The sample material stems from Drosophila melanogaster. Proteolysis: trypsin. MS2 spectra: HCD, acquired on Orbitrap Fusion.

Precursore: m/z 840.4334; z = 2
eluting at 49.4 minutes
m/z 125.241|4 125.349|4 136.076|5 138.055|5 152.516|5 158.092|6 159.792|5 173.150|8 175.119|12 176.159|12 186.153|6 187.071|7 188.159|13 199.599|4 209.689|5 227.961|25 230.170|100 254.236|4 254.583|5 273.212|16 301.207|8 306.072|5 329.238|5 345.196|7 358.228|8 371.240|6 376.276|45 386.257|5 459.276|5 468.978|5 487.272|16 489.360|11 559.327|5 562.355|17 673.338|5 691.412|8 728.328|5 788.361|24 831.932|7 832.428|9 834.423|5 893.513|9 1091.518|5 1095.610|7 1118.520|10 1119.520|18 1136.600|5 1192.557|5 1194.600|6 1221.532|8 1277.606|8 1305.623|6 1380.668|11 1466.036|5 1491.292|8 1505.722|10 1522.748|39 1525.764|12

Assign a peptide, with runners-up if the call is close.
[TMT6plex]-AGEGEDTTQWK[TMT6plex] - 99%

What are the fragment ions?
376.276 [y1+], 562.355 [y2+], 301.207 [b1+], 358.228 [b2+], 487.272 [b3+], 673.338 [b5+], 788.361 [b6+], 1118.520 [b9+], 1305.623 [y9-NH3+], 273.212 [a1+], 459.276 [a3+], 831.932 [p-NH3++], 230.170 [intact tag], 832.428 [p-NH3++ isotope]

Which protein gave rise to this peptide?
LD07162p (vig, Q9V426), residues 317 to 327.

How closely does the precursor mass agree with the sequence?
m/z calculated: 840.4357. Resulting error: -2.7 ppm.

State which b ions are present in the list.
b1, b2, b3, b5, b6 and b9.

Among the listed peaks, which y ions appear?
y1 and y2.